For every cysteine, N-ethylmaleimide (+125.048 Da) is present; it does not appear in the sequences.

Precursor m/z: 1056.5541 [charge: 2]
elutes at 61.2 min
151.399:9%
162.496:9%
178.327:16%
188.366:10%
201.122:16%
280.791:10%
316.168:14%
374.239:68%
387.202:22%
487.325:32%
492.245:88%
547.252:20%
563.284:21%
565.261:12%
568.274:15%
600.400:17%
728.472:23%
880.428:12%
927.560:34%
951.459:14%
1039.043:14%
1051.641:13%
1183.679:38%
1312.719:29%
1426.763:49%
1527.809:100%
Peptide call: TVGNNVTNEQQAQQLLGGIK, probability 0.99
Explained intensity: 57% | Bonds covered: 9 of 19 | Neutral mass: 2111.094 Da
Fragment matches: y4 374.24, y5 487.33, y7 728.47, y9 927.56, y11 1183.68, y12 1312.72, y13 1426.76, y14 1527.81, b2 201.12, b6-17 568.27

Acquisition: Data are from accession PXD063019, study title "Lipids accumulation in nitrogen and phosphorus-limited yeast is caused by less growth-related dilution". The study's record names Yarrowia lipolytica and Rhodotorula toruloides. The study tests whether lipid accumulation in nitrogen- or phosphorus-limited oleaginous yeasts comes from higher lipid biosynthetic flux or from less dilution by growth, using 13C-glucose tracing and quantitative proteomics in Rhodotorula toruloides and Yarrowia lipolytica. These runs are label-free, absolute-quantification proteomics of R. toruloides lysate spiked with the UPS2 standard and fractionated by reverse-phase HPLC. Experimental condition: strain: IFO0880; material: cells; method: label-free data-dependent acquisition, Orbitrap Fusion Lumos. Digestion was done with trypsin. These are HCD spectra.